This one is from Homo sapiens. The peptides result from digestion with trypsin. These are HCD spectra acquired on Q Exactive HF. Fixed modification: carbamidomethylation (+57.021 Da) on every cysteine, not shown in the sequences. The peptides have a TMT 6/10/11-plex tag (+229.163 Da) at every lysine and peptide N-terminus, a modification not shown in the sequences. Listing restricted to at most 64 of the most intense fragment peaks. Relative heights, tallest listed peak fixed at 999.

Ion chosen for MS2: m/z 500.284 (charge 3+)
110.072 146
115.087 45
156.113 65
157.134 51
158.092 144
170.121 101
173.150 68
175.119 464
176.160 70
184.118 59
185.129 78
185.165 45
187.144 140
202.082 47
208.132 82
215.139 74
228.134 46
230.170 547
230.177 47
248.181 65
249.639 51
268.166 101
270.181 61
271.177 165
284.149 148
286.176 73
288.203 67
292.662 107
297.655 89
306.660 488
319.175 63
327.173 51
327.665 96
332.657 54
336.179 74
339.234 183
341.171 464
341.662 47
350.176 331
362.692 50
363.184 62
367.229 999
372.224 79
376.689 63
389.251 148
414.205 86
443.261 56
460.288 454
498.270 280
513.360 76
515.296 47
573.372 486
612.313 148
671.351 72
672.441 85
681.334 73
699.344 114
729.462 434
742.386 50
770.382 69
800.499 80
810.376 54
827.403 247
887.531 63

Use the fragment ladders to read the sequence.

The precursor, m/z 500.284 with charge state 3+, has neutral mass 1497.830 Da.

y-ion ladder, read starting at the C-terminus, from H2O plus a proton (19.018):
y1 175.119: +156.101 = R
y2 288.203: +113.084 = L/I
y3 389.251: +101.048 = T
y4 460.288: +71.037 = A
y5 573.372: +113.084 = L/I
y6 672.441: +99.069 = V
y7 729.462: +57.021 = G
y8 800.499: +71.037 = A
y9 887.531: +87.032 = S
The last y ion falls 611.31 short of MH+, which corresponds to a gap, not read here

Start at 1.007 (a proton) and follow the b series from the N-terminus:
b1 367.229: +366.222 = H with the terminal +229.16
b2 498.270: +131.041 = M
b3 612.313: +114.043 = N
b4 699.344: +87.031 = S
b5 770.382: +71.038 = A
b6 827.403: +57.021 = G

Matched peptide: HMNSAGVLATLR. Calculated mass: 1497.829 Da. The masses do not tell L from I, so that choice is not read from the ladders.

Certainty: 0.99
Fragment annotation: 175.119: y1 | 288.203: y2 | 389.251: y3 | 460.288: y4 | 573.372: y5 | 672.441: y6 | 729.462: y7 | 800.499: y8 | 887.531: y9 | 367.229: b1 | 184.118: b1++ | 498.270: b2 | 249.639: b2++ | 612.313: b3 | 306.660: b3++ | 699.344: b4 | 350.176: b4++ | 770.382: b5 | 827.403: b6 | 414.205: b6++ | 158.092: y1-NH3 | 271.177: y2-NH3 | 372.224: y3-NH3 | 443.261: y4-NH3 | 297.655: b3-H2O++ | 681.334: b4-H2O | 341.171: b4-H2O++ | 341.662: b4-NH3++ | 376.689: b5-H2O++ | 810.376: b6-NH3 | 339.234: a1 | 671.351: a4 | 742.386: a5 | 157.134: internal LA-CO | 185.129: internal LA | 187.144: internal TL-CO | 202.082: internal NS | 215.139: internal TL | 228.134: internal AGV | 268.166: internal LAT-H2O | 270.181: internal GVL | 286.176: internal LAT | 110.072: imm(H) | 230.170: tag ion